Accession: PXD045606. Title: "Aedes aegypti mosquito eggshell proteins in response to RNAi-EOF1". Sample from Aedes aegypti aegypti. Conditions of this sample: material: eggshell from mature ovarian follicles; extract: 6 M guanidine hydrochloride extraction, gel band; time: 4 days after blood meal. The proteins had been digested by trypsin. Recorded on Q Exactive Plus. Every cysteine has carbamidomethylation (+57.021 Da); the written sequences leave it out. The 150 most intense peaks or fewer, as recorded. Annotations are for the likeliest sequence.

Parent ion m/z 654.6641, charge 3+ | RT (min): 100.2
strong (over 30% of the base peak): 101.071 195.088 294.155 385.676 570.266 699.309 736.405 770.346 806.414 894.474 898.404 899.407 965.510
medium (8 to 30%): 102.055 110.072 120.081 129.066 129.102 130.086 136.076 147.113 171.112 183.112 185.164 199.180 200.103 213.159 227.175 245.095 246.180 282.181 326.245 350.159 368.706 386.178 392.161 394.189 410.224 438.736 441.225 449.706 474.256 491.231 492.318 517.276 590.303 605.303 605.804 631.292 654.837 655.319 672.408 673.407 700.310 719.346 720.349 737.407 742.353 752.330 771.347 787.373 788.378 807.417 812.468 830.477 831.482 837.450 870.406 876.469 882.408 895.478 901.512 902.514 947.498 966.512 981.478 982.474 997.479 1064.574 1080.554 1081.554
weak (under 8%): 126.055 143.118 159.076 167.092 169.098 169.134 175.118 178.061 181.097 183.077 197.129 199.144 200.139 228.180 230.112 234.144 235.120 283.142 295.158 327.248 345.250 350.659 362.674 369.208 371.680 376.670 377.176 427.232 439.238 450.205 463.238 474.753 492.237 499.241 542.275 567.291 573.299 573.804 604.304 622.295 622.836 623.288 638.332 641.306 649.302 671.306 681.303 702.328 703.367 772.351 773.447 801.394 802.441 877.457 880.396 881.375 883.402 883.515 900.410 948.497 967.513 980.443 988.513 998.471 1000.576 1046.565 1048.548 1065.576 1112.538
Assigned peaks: Q immonium = 101.07 | E immonium = 102.06 | H immonium = 110.07 | F immonium = 120.08 | internal AG = 129.07 | y1-H2O = 129.10 | y1-NH3 = 130.09 | internal VA-CO = 143.12 | y1 = 147.11 | internal GT = 159.08 | a2 = 167.09 | internal VA = 171.11 | b2 = 195.09 | internal VV = 199.14 | internal AQ = 200.10 | internal AGT = 230.11 | internal PM[Oxidation] = 245.10 | y2 = 246.18 | b3 = 294.16 | b3 iso1 = 295.16 | y3 = 345.25 | b6^2 = 350.16 | b6^2 iso1 = 350.66 | y6^2 = 368.71 | y6^2 iso1 = 369.21 | b7-H2O^2 = 376.67 | b7^2 = 385.68 | b7^2 iso1 = 386.18 | internal PM[Oxidation]F = 392.16 | y7-H2O^2 = 410.22 | y8-H2O^2 = 438.74 | y8-H2O^2 iso1 = 439.24 | b4 = 441.23 | b8^2 = 449.71 | b8^2 iso1 = 450.21 | y9-H2O^2 = 474.26 | y9-H2O^2 iso1 = 474.75 | internal PM[Oxidation]FV = 491.23 | internal PM[Oxidation]FV iso1 = 492.24 | y4 = 492.32 | b9^2 = 499.24 | a5 = 542.28 | b5 = 570.27 | internal PM[Oxidation]FVV = 590.30 | y6-CH4SO = 672.41 | y6-CH4SO iso1 = 673.41 | b6-H2O = 681.30 | b6 = 699.31 | b6 iso1 = 700.31 | y6 = 736.41 | y6 iso1 = 737.41 | a7 = 742.35 | b7-H2O = 752.33 | b7 = 770.35 | b7 iso1 = 771.35 | b7 iso2 = 772.35 | y8-CH4SO = 830.48 | y8-CH4SO iso1 = 831.48 | y7 = 837.45 | a8 = 870.41 | y8-H2O = 876.47 | b8-H2O = 880.40 | b8-NH3 = 881.38 | y8 = 894.47 | y8 iso1 = 895.48 | b8 = 898.40 | b8 iso1 = 899.41 | b8 iso2 = 900.41 | y9-CH4SO = 901.51 | y9-CH4SO iso1 = 902.51 | y9-H2O = 947.50 | y9-H2O iso1 = 948.50 | y9 = 965.51 | y9 iso1 = 966.51 | y9 iso2 = 967.51 | b9-NH3 = 980.44 | b9 = 997.48 | y10-CH4SO = 1000.58 | y10-H2O = 1046.57 | y10 = 1064.57 | y10 iso1 = 1065.58
Peptide: GHVFEEAQVAGTPM[Oxidation]FVVK
Match probability: 99%
Alternatives: none found
Calculated mass: 1960.9717 Da; Precursor mass error: -0.6 ppm; Intensity explained: 69%; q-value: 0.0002; Observed mass: 1960.970 Da; Order not fixed by the main ion series: G1-H2, P13-M14